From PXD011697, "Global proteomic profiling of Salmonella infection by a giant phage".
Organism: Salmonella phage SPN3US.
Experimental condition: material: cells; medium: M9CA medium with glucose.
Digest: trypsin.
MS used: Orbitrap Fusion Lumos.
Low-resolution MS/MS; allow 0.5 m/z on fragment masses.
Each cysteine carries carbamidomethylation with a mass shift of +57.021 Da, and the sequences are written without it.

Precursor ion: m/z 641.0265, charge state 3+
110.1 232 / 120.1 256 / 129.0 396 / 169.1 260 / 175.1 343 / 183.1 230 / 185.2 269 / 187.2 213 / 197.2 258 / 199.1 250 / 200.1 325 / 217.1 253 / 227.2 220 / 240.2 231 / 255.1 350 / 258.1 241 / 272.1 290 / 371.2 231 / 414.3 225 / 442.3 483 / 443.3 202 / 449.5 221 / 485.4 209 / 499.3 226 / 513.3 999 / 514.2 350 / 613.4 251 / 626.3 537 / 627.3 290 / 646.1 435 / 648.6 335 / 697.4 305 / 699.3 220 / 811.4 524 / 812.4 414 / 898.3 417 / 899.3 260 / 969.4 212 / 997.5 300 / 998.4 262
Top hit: AQGIRDEQVLNALAAVPR (prob. 99%)
Mods: none | Calculated monoisotopic mass: 1920.0541 Da | Explained intensity: 55% | Observed mass: 1920.058 Da
Ions assigned: 129.0 is b3^2 | 175.1 is y1 | 183.1 is b2-NH3 | 200.1 is b2 | 272.1 is y2 | 371.2 is y3 | 442.3 is y4 | 499.3 is b9^2 | 513.3 is y5 | 514.2 is y5 iso1 | 626.3 is y6 | 627.3 is y6 iso1 | 648.6 is b12^2 | 697.4 is y7 | 811.4 is y8 | 898.3 is b8 | 899.3 is b8 iso1 | 997.5 is b9